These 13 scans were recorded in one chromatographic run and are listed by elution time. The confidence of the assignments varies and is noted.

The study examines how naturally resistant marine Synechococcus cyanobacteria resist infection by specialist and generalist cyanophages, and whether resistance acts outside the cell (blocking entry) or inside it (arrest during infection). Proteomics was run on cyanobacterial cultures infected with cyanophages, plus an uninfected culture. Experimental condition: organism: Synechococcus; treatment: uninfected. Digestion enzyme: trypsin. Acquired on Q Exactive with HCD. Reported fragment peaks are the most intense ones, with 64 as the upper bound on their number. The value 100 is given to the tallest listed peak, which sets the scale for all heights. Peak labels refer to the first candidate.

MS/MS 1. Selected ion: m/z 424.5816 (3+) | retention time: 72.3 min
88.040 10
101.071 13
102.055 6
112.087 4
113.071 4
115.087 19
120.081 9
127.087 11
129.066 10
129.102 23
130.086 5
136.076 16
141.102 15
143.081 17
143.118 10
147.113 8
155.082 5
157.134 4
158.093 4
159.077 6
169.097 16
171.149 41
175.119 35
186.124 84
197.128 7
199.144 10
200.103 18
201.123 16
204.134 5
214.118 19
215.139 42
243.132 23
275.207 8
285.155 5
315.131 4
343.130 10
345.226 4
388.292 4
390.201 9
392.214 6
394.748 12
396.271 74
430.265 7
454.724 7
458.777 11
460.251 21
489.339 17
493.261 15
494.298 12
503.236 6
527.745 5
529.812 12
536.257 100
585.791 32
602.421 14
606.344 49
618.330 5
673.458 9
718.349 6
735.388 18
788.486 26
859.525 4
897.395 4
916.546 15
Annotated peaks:
y1-H2O: 129.102
y1-NH3: 130.086
y1: 147.113
a2: 186.124
int AAG: 200.103
b2: 214.118
y2: 275.207
b3: 285.155
int AGAN(deam): 315.131
y3: 388.292
y7^2: 394.748
y8^2: 430.265
y9^2: 458.777
y4: 489.339
y10^2: 494.298
y11^2: 529.812
y5: 602.421
y6: 673.458
y7: 788.486
y8: 859.525
y9: 916.546
Proposed sequence: NVAAGAN(deam)AITLKK - 99%
Modifications: deamidation on N7
Elemental formula: C55H98N16O18
Bonds covered: 11 of 12
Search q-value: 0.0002
Residues the ladder does not order: N1-V2

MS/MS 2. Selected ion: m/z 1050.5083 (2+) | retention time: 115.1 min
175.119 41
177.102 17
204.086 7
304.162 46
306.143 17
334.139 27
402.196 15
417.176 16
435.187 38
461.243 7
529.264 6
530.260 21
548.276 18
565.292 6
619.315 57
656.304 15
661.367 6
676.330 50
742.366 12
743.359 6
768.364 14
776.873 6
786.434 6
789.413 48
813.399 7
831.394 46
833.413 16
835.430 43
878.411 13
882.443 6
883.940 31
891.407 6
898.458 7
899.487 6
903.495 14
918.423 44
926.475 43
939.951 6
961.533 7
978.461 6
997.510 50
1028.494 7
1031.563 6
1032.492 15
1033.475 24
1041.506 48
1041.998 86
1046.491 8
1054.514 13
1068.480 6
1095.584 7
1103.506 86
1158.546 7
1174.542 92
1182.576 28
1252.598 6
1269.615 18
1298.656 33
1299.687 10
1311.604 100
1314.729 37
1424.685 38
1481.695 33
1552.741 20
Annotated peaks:
y1: 175.119
a1: 177.102
a2: 306.143
b2: 334.139
b3-H2O: 417.176
b3: 435.187
y4: 461.243
b4-H2O: 530.260
b4: 548.276
y6: 619.315
y13^2: 656.304
b5: 676.330
y15-NH3^2: 768.364
y15^2: 776.873
b6: 789.413
y8: 831.394
y16^2: 833.413
y17^2: 883.940
y9: 918.423
b7: 926.475
y18-NH3^2: 939.951
b8: 997.510
precursor-H2O^2: 1041.506
precursor-NH3^2: 1041.998
y10: 1046.491
y11: 1103.506
y12: 1174.542
b10: 1182.576
b11-NH3: 1252.598
b11: 1269.615
y13: 1311.604
y14: 1424.685
b13: 1481.695
y15: 1552.741
Proposed sequence: (cam)-FETLQLHAGQSPDSATNAR - 60%; or FE(cam)TLQLHAGQSPDSATNAR - 15%
The doubt is over which residue is modified.

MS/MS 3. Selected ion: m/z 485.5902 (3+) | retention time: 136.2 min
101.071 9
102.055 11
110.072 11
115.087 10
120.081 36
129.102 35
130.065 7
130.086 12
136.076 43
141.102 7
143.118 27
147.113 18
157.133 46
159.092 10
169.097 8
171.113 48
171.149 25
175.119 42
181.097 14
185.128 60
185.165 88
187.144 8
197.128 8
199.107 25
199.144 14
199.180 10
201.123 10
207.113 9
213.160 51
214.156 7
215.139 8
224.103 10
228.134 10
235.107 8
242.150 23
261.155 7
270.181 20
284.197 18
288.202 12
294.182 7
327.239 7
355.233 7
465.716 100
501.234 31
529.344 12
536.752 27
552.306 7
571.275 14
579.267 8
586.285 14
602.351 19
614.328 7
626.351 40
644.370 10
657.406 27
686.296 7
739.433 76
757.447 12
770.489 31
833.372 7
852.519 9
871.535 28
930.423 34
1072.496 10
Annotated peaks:
imm(H): 110.072
imm(F): 120.081
a2: 157.133
y1: 175.119
b2: 185.128
int VAA: 242.150
int AVV: 270.181
b3: 284.197
y7^2: 465.716
y8^2: 501.234
y9^2: 536.752
y4: 571.275
y10^2: 586.285
y5: 686.296
y6: 833.372
y7: 930.423
y9: 1072.496
Proposed sequence: LAVVAAPFDH(cam)MAR - 55%; or LAVVAAPFDHM(cam)AR - 20%
The doubt is over which residue is modified.

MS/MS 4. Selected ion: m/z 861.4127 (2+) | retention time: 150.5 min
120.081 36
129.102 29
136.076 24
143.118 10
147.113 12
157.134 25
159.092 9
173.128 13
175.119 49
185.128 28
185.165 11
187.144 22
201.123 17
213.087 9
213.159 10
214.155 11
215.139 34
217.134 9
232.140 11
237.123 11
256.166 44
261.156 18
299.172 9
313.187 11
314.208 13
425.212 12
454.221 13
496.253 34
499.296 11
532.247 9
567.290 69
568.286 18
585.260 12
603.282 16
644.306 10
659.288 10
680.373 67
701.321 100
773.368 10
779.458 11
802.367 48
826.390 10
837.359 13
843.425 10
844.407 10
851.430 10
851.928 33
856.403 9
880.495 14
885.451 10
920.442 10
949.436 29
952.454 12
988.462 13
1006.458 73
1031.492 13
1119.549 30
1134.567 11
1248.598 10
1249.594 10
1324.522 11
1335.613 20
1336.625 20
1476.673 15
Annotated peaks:
imm(F): 120.081
y1-H2O: 129.102
y1: 147.113
a2: 157.134
b2: 185.128
b3: 256.166
b6: 603.282
y6: 701.321
y7: 802.367
y8: 949.436
y9: 1006.458
y10: 1119.549
y12: 1335.613
y12 13C: 1336.625
Proposed sequence: AIAMSELGFTPNND(cam)GK - 30%

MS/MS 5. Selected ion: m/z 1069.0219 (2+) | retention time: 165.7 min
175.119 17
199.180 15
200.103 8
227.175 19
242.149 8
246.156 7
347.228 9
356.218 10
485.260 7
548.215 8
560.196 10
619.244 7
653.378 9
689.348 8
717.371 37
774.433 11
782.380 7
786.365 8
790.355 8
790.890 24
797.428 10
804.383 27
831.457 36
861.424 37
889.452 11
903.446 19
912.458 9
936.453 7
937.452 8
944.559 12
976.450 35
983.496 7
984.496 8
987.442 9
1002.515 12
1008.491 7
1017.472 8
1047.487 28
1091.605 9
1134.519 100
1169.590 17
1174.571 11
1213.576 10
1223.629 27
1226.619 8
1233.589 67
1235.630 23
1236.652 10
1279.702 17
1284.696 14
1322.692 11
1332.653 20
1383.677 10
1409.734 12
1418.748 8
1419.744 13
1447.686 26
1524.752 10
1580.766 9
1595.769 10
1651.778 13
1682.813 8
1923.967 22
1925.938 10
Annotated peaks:
y1: 175.119
a2: 199.180
b2: 227.175
y2: 246.156
b3: 356.218
b4: 485.260
y6-CH4SO: 653.378
b6: 689.348
y6: 717.371
b7-H2O: 786.365
y8-CH4SO: 797.428
b7: 804.383
y8: 861.424
b8: 903.446
y9-CH4SO: 912.458
y9: 976.450
y10-CH4SO: 983.496
b9-H2O: 984.496
b9: 1002.515
y10: 1047.487
y11: 1134.519
y12-CH4SO: 1169.590
y12: 1233.589
y14-CH4SO: 1383.677
y14: 1447.686
y16: 1651.778
Proposed sequence: LLEEGFDVVSADGSPNM(ox)LAR via the M+1 peak - 95%
Modifications: oxidation on M17
Elemental formula: C91H146N24O33S
Bonds covered: 13 of 19
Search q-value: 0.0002
Residues the ladder does not order: G5-F6, G13-S14, P15-L18

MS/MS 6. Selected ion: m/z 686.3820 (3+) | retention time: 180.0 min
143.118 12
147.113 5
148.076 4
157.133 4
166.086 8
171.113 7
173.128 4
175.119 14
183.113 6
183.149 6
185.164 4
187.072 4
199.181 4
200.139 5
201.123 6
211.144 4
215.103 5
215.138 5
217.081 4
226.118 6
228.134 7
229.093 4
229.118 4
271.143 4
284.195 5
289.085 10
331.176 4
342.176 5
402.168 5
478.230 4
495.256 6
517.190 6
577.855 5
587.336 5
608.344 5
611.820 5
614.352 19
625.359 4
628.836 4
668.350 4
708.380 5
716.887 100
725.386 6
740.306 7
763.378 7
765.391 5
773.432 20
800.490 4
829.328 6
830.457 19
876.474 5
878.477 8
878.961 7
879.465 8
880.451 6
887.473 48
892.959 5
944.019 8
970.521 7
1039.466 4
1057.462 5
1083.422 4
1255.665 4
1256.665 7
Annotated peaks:
a2: 143.118
b2: 171.113
int IS-CO: 173.128
y1: 175.119
int IS-H2O: 183.113
int LP-CO: 183.149
int IN-CO: 200.139
int IS: 201.123
int LP: 211.144
int IN: 228.134
int NN: 229.093
b3: 284.195
int INN: 342.176
b5-NH3: 495.256
b6-NH3: 608.344
y10^2: 611.820
b6: 625.359
y11^2: 668.350
y12-NH3^2: 708.380
y12^2: 716.887
y13^2: 773.432
y14^2: 830.457
y15-H2O^2: 878.477
y15-NH3^2: 878.961
y15-NH3^2 13C: 879.465
y15^2: 887.473
y16^2: 944.019
Proposed sequence: GLINNLPLYRP(ox)GISPNFR - 30%

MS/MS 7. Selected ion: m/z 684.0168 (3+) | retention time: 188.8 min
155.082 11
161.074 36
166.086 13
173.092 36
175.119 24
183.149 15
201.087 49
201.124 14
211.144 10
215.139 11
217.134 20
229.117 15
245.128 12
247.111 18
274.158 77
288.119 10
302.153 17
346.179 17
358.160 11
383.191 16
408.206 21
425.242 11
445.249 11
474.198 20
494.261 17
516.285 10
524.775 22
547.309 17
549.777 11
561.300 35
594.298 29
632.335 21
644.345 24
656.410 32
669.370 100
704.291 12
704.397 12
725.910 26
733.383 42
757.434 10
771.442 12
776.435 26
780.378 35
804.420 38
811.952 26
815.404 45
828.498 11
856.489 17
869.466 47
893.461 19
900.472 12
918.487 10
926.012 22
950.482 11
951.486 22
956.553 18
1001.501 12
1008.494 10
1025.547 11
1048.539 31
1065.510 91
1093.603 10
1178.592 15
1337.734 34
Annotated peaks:
y1: 175.119
b2: 247.111
b3: 346.179
int LED: 358.160
b4: 445.249
b5: 516.285
y10^2: 524.775
y5: 561.300
y6: 632.335
b7: 644.345
y7: 733.383
b8: 757.434
y8: 804.420
y18-NH3^2: 893.461
y9: 951.486
b10: 1001.501
y10: 1048.539
Proposed sequence: VM(ox)VVAGALEDPFATAGLSER via the M+1 peak - 99%
Modifications: oxidation on M2
Elemental formula: C89H145N23O30S
Bonds covered: 13 of 19
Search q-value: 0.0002
Residues the ladder does not order: V1-M2, G6-A7, E9-D10, G16-E19

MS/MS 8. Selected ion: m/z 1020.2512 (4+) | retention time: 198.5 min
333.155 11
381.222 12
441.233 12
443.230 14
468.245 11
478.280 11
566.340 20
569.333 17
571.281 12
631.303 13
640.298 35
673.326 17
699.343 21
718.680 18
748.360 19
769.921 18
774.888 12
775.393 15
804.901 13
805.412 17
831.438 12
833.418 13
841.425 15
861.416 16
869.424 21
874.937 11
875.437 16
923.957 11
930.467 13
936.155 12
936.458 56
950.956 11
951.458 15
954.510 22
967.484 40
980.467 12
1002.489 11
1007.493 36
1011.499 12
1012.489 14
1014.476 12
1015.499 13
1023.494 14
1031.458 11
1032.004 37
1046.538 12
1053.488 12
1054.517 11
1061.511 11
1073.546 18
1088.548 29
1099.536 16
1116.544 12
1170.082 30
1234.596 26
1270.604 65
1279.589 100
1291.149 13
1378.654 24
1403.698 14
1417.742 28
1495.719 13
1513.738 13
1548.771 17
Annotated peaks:
y3: 381.222
int PQLE: 468.245
b4: 478.280
y5: 566.340
y12-H2O^2: 631.303
y12^2: 640.298
b14^2: 748.360
y15^2: 774.888
y15^2 13C: 775.393
b15^2: 804.901
y16^2: 831.438
b7: 841.425
b16^2: 869.424
y17^2: 874.937
y17^2 13C: 875.437
y18-NH3^2: 930.467
b17^2: 950.956
b17^2 13C: 951.458
b8: 954.510
y19^2: 967.484
b18^2: 1007.493
y29^3: 1012.489
precursor-NH3^4: 1015.499
y20-NH3^2: 1023.494
y20^2: 1032.004
y10: 1053.488
y21^2: 1088.548
y22^2: 1170.082
y23^2: 1234.596
b12: 1270.604
y12: 1279.589
y24^2: 1291.149
y13: 1378.654
y26^2: 1403.698
b14: 1495.719
y15: 1548.771
Proposed sequence: VQHITFDLSGGDPQLEYIEGQSIGIVPEGEDAN(deam)GKPHK via the M+2 peak - 90%
Modifications: deamidation on N33
Elemental formula: C179H275N47O62
Bonds covered: 19 of 37
Residues the ladder does not order: V1-I4, T5-D7, G10-D12, P13-Q14, G20-Q21, G24-I25, P27-E28, G29-N33, G34-K35, P36-K38

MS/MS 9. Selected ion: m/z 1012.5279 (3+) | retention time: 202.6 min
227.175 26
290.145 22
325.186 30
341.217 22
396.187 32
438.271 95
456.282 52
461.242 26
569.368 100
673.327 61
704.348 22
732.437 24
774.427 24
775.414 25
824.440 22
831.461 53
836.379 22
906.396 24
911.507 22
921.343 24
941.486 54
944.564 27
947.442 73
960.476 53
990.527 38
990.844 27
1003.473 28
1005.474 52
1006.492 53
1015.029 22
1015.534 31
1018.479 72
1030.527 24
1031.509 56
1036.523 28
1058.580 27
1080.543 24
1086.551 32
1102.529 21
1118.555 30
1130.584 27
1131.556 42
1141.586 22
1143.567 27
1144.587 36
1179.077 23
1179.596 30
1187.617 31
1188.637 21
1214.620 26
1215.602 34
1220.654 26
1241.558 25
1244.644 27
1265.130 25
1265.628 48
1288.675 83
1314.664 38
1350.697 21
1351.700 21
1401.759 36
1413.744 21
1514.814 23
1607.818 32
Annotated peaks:
y4: 461.242
b8: 906.396
b9: 1005.474
y10: 1058.580
b10: 1118.555
y11: 1187.617
y12: 1288.675
y25^2: 1351.700
y13: 1401.759
y14: 1514.814
Proposed sequence: KAMLEDM(ox)AVLTNGQLITEDAGLKLENAK via the M+3 peak - 60%; or KAM(ox)LEDMAVLTNGQLITEDAGLKLENAK via the M+3 peak - 15%; or KAMLEDM(ox)AVLTN(deam)GQLITEDAGLKLENAK via the M+2 peak - 10%

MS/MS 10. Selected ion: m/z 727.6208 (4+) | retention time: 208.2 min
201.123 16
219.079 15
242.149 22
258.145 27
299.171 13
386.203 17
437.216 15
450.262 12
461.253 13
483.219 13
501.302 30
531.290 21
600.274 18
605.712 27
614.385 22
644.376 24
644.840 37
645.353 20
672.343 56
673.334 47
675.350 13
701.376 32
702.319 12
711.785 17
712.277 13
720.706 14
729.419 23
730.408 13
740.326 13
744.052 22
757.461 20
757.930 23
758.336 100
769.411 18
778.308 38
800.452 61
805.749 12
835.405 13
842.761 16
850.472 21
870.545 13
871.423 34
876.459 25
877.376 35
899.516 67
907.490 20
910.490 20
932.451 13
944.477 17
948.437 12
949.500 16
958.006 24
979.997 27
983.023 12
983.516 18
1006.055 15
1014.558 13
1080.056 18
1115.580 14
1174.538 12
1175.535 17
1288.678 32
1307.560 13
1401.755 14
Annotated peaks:
y2-NH3: 201.123
b2: 219.079
int AGL: 242.149
int GQL: 299.171
int LTNG: 386.203
y12^2: 644.840
y13^2: 701.376
y14^2: 757.930
b7: 778.308
y16^2: 850.472
b8: 877.376
y17^2: 907.490
y18-NH3^2: 949.500
y18^2: 958.006
y19-NH3^2: 1006.055
y19^2: 1014.558
y12: 1288.678
y13: 1401.755
Proposed sequence: AM(ox)LEDMAVLTNGQLITEDAGLKLENAK via the M+3 peak - 65%; or AMLEDM(ox)AVLTNGQLITEDAGLKLENAK via the M+3 peak - 10%; or AM(ox)LEDMAVLTN(deam)GQLITEDAGLKLENAK via the M+2 peak - 10%

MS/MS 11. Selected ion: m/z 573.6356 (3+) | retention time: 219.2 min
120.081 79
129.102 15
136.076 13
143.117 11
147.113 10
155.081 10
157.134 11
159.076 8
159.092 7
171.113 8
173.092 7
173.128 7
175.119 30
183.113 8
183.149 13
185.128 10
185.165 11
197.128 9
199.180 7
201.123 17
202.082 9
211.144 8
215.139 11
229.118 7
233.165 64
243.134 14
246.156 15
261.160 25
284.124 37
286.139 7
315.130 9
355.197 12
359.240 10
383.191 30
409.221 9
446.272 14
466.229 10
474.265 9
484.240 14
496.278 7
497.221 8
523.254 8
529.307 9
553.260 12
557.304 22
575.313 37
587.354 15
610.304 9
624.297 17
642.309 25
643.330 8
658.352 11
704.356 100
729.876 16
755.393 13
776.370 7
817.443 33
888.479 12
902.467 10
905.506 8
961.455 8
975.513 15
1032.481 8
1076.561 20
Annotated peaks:
imm(F): 120.081
int PG: 155.081
int AI-CO: 157.134
int SA: 159.076
int VT-CO: 173.128
y1: 175.119
int VT-H2O: 183.113
int LP-CO: 183.149
int AI: 185.128
int VT: 201.123
int LP: 211.144
int IE-CO: 215.139
int EV: 229.118
a2: 233.165
int IE: 243.134
y2: 246.156
b2: 261.160
int PGE: 284.124
int GEV: 286.139
y3: 359.240
int PGEV: 383.191
y7^2: 409.221
y4: 446.272
int PGEVT: 484.240
y5-H2O: 557.304
y5: 575.313
y6: 704.356
y14^2: 729.876
y7: 817.443
y8: 888.479
b9: 902.467
y9: 975.513
y10: 1076.561
Proposed sequence: FLPGEVTSAIET(fo)SLAR - 60%; or FLPGEVTSAIETS(fo)LAR - 30%
The doubt is over which residue is modified.

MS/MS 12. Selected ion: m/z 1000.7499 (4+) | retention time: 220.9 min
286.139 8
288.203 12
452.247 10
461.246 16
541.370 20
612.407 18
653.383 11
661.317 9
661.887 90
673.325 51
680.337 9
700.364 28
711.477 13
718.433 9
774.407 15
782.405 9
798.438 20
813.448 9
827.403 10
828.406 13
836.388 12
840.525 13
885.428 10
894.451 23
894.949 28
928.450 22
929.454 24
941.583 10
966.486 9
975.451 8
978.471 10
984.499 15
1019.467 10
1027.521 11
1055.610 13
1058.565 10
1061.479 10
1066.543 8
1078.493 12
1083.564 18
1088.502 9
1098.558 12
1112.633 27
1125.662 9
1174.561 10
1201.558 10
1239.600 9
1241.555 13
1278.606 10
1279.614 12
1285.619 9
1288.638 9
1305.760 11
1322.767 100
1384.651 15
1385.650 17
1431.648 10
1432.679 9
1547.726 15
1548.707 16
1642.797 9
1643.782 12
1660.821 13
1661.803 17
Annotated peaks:
y4: 461.246
y6: 661.317
y7: 774.407
y9-NH3: 984.499
y10: 1058.565
y21-NH3^2: 1098.558
b11: 1278.606
b11 13C: 1279.614
y12: 1288.638
Proposed sequence: MW(ox)VLAGDVYNLPPNAQPVVQGDTEVTEGQVLAEASQR via the M+2 peak - 35%; or M(ox)WVLAGDVYNLPPNAQPVVQGDTEVTEGQVLAEASQR via the M+2 peak - 20%
The doubt is over which residue is modified.

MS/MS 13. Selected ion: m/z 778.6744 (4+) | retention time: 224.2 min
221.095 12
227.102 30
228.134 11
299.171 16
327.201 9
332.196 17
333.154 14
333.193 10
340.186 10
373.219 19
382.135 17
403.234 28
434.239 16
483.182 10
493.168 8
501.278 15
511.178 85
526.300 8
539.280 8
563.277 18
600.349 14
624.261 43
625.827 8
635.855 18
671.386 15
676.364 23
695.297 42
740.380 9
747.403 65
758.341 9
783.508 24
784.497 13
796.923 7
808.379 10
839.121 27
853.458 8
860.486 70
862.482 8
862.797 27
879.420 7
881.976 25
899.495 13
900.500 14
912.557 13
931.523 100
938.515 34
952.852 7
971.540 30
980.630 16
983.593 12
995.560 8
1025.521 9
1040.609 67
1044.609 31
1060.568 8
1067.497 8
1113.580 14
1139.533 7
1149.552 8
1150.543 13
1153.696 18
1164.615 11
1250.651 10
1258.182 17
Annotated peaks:
b3: 299.171
int VNL: 327.201
y3: 373.219
y4: 501.278
b5: 526.300
y5: 600.349
y11^2: 625.827
y6: 671.386
y13^2: 740.380
y14^2: 796.923
y22^3: 839.121
y15^2: 853.458
y23^3: 862.797
y16^2: 881.976
y8: 899.495
y24^3: 900.500
b17^2: 931.523
y17^2: 938.515
y26^3: 971.540
y10: 1113.580
b21^2: 1164.615
y11: 1250.651
y22^2: 1258.182
Proposed sequence: AQVNLAPDK(cam)ELLGLLTQHDVDIAVQPTR - 40%; or AQVNLAPDKE(cam)LLGLLTQHDVDIAVQPTR - 15%; or AQVNLAPD(cam)KELLGLLTQHDVDIAVQPTR - 15%
The doubt is over which residue is modified.